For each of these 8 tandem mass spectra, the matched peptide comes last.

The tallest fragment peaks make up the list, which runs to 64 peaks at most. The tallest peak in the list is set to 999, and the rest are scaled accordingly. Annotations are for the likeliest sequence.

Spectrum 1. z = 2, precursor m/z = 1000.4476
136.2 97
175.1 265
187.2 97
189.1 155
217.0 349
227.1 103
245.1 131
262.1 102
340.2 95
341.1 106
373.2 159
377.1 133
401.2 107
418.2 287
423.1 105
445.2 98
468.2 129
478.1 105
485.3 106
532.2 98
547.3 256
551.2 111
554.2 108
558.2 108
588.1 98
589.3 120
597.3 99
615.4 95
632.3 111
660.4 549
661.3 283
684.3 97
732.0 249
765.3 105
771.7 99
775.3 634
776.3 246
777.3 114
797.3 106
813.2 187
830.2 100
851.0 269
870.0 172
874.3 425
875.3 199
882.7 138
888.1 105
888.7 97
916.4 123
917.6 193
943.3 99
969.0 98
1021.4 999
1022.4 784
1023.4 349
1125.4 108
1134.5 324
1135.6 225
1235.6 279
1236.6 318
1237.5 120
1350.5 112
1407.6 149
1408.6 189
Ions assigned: 175.1 -> y1; 189.1 -> a2; 217.0 -> b2; 401.2 -> y3-NH3; 418.2 -> y3; 478.1 -> b4; 547.3 -> y4; 632.3 -> b6-H2O; 660.4 -> y5; 661.3 -> y5 iso1; 765.3 -> b7; 775.3 -> y6; 776.3 -> y6 iso1; 874.3 -> y7; 875.3 -> y7 iso1; 1021.4 -> y8; 1022.4 -> y8 iso1; 1134.5 -> y9; 1135.6 -> y9 iso1; 1235.6 -> y10; 1350.5 -> y11; 1407.6 -> y12
Rank 1: SEFNDGDTIFVDIENER (0.99)
Modifications: none | Calculated mass: 1998.8807 Da | Explained intensity: 55% | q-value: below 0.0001 | Neutral mass: 1998.881 Da

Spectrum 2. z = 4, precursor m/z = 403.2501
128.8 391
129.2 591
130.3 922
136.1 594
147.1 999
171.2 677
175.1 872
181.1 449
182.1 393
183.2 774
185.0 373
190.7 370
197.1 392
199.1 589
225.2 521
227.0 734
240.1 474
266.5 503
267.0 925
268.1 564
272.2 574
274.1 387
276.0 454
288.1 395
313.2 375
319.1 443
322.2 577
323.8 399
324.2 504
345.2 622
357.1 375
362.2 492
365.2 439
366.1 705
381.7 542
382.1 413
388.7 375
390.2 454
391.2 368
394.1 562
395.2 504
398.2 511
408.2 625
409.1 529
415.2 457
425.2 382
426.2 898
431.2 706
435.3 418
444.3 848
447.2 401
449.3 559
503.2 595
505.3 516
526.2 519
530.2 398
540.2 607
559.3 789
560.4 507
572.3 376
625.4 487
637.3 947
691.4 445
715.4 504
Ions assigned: 147.1 -> y1; 426.2 -> b4; 431.2 -> y7++; 526.2 -> y4; 625.4 -> y5
Rank 1: KIPSPIIVHVHELK (0.99)
Modifications: none | Calculated mass: 1608.9715 Da | Explained intensity: 10% | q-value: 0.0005 | Neutral mass: 1608.971 Da

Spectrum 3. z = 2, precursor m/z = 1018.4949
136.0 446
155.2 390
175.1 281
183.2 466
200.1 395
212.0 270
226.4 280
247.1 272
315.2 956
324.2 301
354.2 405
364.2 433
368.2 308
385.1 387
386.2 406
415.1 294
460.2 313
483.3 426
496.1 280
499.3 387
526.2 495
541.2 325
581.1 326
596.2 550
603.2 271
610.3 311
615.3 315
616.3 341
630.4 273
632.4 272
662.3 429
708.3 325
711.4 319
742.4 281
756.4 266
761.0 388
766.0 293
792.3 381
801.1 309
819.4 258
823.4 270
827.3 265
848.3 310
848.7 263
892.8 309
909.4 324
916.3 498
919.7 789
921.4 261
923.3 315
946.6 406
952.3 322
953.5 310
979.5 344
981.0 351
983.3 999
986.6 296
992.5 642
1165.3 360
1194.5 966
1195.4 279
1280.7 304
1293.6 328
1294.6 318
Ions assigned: 136.0 -> imm(Y); 200.1 -> y2-H2O; 315.2 -> y3; 364.2 -> b3; 368.2 -> y4-H2O; 386.2 -> y4; 460.2 -> b4-H2O; 499.3 -> y5; 711.4 -> y7; 823.4 -> y8-NH3
Rank 1: EYANPNC[Carbamidomethyl]SM[Oxidation]LELVLAPAK (0.90)
Modifications: carbamidomethylation on C7 and oxidation on M9 | Calculated mass: 2034.9754 Da | Explained intensity: 17% | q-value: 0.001 | Neutral mass: 2034.975 Da

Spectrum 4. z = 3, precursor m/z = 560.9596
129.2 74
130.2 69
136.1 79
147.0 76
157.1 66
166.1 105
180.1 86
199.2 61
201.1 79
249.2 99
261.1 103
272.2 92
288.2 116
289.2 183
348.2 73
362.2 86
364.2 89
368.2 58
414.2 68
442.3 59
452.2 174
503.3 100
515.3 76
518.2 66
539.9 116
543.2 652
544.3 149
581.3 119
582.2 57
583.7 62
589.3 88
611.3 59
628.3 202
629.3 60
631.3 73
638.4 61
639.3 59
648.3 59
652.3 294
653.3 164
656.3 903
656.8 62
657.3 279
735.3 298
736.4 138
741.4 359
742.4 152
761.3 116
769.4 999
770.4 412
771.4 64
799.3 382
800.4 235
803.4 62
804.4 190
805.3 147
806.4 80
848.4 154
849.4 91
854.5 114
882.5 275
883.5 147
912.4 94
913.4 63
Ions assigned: 136.1 -> imm(Y); 147.0 -> y1; 201.1 -> y2-NH3; 272.2 -> y3-NH3 or b4++; 289.2 -> y3; 414.2 -> b3; 452.2 -> y4; 543.2 -> b4; 544.3 -> b4 iso1; 581.3 -> y5; 582.2 -> y5 iso1; 628.3 -> a5; 638.4 -> b5-H2O; 652.3 -> y6; 653.3 -> y6 iso1; 656.3 -> b5; 741.4 -> a6; 769.4 -> b6; 770.4 -> b6 iso1; 799.3 -> y7; 800.4 -> y7 iso1; 882.5 -> b7; 883.5 -> b7 iso1; 912.4 -> y8; 913.4 -> y8 iso1
Rank 1: RQEELLLM[Oxidation]AEYAAK (0.99)
Modifications: oxidation on M8 | Calculated mass: 1679.8553 Da | Explained intensity: 62% | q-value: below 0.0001 | Neutral mass: 1679.857 Da

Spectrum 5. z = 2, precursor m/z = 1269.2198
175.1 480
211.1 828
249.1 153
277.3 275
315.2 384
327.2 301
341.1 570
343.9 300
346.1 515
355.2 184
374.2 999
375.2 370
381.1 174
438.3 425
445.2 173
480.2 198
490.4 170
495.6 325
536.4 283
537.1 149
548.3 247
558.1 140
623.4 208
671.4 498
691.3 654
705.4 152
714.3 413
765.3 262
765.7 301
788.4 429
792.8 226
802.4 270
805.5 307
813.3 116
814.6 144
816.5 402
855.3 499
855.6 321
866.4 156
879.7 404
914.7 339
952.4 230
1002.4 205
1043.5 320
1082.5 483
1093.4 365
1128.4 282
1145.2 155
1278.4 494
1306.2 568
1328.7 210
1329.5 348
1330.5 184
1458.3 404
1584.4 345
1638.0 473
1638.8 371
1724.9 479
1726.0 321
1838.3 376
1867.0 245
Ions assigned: 175.1 -> y1; 249.1 -> a2; 277.3 -> b2; 374.2 -> y3; 445.2 -> b4; 671.4 -> b6; 813.3 -> b8; 1328.7 -> y12; 1638.0 -> y15; 1638.8 -> y15 iso1; 1724.9 -> y16; 1726.0 -> y16 iso1; 1867.0 -> y18
Rank 1: YLAPLIAASPVLALNILSDIDAQR (0.90)
Modifications: none | Calculated mass: 2536.4265 Da | Explained intensity: 23% | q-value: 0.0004 | Neutral mass: 2536.425 Da

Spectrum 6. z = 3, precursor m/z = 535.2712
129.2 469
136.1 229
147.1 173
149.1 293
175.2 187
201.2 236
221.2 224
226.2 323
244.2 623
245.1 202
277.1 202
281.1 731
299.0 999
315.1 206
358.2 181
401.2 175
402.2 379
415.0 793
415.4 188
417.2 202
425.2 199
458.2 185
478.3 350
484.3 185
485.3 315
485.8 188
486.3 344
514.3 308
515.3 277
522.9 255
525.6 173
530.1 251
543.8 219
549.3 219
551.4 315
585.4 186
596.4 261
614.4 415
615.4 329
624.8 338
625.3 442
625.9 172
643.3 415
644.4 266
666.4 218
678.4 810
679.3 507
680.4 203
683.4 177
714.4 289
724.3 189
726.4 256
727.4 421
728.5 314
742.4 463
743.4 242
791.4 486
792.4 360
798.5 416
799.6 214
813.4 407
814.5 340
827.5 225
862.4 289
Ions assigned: 129.2 -> y1-H2O; 147.1 -> y1; 226.2 -> y2-H2O; 244.2 -> y2; 315.1 -> y3; 402.2 -> y4; 514.3 -> b5; 549.3 -> y5; 625.3 -> b6-H2O; 643.3 -> b6; 678.4 -> y6; 724.3 -> b7-H2O; 742.4 -> b7; 743.4 -> b7 iso1; 791.4 -> y7; 813.4 -> b8; 862.4 -> y8
Rank 1: GKQEAEVAIEM[Oxidation]SAPK (0.99)
Modifications: oxidation on M11 | Calculated mass: 1602.7923 Da | Explained intensity: 32% | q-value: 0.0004 | Neutral mass: 1602.792 Da

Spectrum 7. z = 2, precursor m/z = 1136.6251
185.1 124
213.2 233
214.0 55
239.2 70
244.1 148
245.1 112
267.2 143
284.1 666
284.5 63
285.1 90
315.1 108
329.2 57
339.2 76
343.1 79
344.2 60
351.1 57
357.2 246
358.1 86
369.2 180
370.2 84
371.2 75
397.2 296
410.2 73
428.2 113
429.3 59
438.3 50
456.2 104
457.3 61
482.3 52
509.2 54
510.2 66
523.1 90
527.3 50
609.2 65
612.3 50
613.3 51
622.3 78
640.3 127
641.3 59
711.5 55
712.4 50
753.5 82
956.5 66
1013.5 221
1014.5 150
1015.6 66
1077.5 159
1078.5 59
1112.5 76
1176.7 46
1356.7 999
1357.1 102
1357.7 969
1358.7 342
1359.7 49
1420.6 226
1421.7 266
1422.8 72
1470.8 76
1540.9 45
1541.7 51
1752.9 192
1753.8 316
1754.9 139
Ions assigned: 185.1 -> a2; 213.2 -> b2; 329.2 -> a4; 339.2 -> b4-H2O; 357.2 -> b4; 358.1 -> b4 iso1; 428.2 -> a5; 438.3 -> b5-H2O; 456.2 -> b5; 640.3 -> a7; 1077.5 -> y9; 1176.7 -> y10; 1420.6 -> y12
Rank 1: IVSGVPDAIPFVGPFIVELM[Oxidation]R (0.90)
Modifications: oxidation on M20 | Calculated mass: 2271.2337 Da | Explained intensity: 18% | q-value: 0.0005 | Neutral mass: 2271.236 Da

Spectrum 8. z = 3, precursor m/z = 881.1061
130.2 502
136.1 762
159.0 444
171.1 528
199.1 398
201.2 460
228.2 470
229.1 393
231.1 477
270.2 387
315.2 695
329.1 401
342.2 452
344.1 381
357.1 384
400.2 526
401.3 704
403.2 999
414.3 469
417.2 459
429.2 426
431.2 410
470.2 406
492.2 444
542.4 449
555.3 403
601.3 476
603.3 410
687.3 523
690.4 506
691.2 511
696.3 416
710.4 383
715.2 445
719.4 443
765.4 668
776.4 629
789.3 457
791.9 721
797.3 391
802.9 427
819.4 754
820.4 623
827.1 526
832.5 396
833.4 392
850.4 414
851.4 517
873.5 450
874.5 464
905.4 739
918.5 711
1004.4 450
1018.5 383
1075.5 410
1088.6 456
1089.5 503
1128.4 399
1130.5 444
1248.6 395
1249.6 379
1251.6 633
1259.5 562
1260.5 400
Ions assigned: 136.1 -> imm(Y); 159.0 -> imm(W); 201.2 -> a2; 329.1 -> a3; 357.1 -> b3; 403.2 -> y4; 417.2 -> b7++; 603.3 -> y6; 690.4 -> y7; 696.3 -> b12++; 719.4 -> b6; 819.4 -> y8; 918.5 -> y9; 1004.4 -> b9; 1088.6 -> y11; 1248.6 -> b23++; 1251.6 -> y12
Rank 1: DLQQHPNNGWSLYGLVESLSAQGK (0.99)
Modifications: none | Calculated mass: 2640.2932 Da | Explained intensity: 29% | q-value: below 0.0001 | Neutral mass: 2640.296 Da

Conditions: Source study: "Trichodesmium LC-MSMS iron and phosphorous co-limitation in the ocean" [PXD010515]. The sample is from Trichodesmium erythraeum IMS101. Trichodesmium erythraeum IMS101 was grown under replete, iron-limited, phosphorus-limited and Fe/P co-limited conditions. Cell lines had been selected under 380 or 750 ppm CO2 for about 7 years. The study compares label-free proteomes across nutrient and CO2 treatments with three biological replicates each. Sample details: strain: IMS101. enzyme=trypsin. These spectra were measured on Orbitrap Fusion. Fragment tolerance: 0.5 m/z.